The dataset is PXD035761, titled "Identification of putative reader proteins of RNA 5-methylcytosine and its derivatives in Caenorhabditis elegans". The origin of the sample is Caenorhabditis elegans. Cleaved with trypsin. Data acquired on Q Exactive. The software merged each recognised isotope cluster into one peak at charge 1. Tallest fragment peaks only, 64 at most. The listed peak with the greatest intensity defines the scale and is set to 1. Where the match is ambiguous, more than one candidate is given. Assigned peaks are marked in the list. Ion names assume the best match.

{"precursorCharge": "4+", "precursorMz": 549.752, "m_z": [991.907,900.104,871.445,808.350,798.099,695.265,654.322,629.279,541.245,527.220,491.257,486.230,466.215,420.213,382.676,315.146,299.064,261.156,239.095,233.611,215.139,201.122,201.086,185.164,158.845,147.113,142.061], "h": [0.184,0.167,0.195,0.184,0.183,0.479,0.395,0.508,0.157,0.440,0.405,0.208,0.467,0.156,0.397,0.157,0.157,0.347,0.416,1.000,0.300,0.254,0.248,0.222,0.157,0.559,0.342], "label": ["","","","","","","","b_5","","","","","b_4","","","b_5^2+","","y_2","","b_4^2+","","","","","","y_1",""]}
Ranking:
1. HRGDYYAEISC[+57.0215]PRQSDNK [0.60]
2. none of these [0.40]